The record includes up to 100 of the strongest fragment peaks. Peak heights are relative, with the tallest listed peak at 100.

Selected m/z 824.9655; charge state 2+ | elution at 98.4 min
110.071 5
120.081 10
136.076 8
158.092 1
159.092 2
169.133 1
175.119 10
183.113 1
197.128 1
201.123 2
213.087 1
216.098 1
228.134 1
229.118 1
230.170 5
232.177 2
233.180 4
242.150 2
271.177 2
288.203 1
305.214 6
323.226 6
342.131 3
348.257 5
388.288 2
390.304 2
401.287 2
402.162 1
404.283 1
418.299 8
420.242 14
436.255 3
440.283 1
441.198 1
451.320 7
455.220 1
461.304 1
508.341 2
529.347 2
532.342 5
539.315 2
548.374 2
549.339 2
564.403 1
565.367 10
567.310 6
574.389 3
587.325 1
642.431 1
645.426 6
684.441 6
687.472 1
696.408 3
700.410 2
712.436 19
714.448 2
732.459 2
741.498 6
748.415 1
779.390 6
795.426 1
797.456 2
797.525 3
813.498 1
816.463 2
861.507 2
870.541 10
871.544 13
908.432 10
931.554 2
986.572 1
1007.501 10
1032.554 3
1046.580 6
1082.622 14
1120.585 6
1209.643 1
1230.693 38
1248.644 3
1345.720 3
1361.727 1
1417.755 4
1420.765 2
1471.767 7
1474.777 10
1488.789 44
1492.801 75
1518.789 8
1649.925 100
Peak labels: 175.119 = y1+, 288.203 = y2+, 401.287 = y3+, 529.347 = y4+, 642.431 = y5+, 741.498 = y6+, 870.541 = y7+, 1082.622 = y9+, 420.242 = b1+, 567.310 = b2+, 779.390 = b4+, 908.432 = b5+, 1007.501 = b6+, 1120.585 = b7+, 1248.644 = b8+, 1361.727 = b9+, 158.092 = y1-NH3+, 271.177 = y2-NH3+, 539.315 = a2+, 120.081 = Imm-F, 305.214 = cleaved tag
Proposed sequence: (tmtpro)-DFPDEVLQLIR [almost certain, 99%]
Modified residues: a TMTpro tag on the N-terminus; Formula: C69[13C]7H122N16[15N]2O22; Calculated monoisotopic mass: 1647.9157 Da; Matched intensity: 21%; Backbone bonds with an ion: 9 of 10; From protein: Mitochondrial tRNA methylthiotransferase CDK5RAP1 (Cdk5rap1, Q9JLH6); Protein positions: 362-372; Residues whose order the peaks leave open: P3-D4

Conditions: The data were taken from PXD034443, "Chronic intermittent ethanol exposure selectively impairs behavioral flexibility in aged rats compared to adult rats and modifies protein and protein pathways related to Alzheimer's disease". Sample: Rattus norvegicus. Conditions of this sample: material: hippocampus; time: aged (70 weeks old at start); tmt mix: ethanol gavage and water gavage rats; fraction: 2. Protein cleavage by trypsin. The spectra were recorded on Q Exactive HF.